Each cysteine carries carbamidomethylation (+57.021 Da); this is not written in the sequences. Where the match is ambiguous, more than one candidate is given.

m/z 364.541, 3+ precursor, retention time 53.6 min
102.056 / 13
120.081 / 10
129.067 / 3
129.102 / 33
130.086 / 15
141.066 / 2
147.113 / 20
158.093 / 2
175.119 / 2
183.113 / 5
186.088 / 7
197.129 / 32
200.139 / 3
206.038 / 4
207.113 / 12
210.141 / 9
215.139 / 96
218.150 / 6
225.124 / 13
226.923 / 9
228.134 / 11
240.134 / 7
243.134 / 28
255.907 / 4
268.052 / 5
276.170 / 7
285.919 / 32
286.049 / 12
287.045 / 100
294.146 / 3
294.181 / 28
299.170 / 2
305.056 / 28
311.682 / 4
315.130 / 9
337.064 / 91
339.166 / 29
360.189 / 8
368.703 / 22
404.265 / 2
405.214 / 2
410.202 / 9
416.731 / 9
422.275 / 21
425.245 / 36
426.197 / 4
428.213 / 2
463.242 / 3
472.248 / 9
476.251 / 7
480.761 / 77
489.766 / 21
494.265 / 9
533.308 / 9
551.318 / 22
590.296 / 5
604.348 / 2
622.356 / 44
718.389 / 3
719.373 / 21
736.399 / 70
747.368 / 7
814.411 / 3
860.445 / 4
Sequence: IELNAEKFK, 0.99
PTMs: none
Elemental formula: C50H82N12O15
Calculated monoisotopic mass: 1090.6023 Da
Explained intensity: 60%
Backbone bonds with an ion: 8 of 8
Source protein: Wee1-like protein kinase (WEE1, P30291)
Location: 582-590
Taxon: Homo sapiens
Measured neutral mass: 1090.601 Da
Order taken from the database: none
Annotated peaks: 147.113 (y1), 294.181 (y2), 422.275 (y3), 551.318 (y4), 622.356 (y5), 311.682 (y5++), 736.399 (y6), 368.703 (y6++), 425.245 (y7++), 489.766 (y8++), 243.134 (b2), 129.102 (y1-H2O), 130.086 (y1-NH3), 276.170 (y2-H2O), 404.265 (y3-H2O), 533.308 (y4-H2O), 604.348 (y5-H2O), 718.389 (y6-H2O), 719.373 (y6-NH3), 360.189 (y6-NH3++), 416.731 (y7-NH3++), 480.761 (y8-H2O++), 225.124 (b2-H2O), 215.139 (a2), 158.093 (internal-NA-CO), 186.088 (internal-NA), 200.139 (internal-LN-CO), 228.134 (internal-LN), 299.170 (internal-LNA), 315.130 (internal-NAE), 405.214 (internal-EKF), 428.213 (internal-ELNA), 476.251 (internal-AEKF), 102.056 (imm. E), 120.081 (imm. F)

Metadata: The biological material was derived from Homo sapiens. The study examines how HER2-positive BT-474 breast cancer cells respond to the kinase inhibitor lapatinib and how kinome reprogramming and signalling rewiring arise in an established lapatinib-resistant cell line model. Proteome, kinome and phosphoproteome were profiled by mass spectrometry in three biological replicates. Sample details: material: cultured breast cancer cells. Protein cleavage by trypsin. Peptides were fragmented with HCD.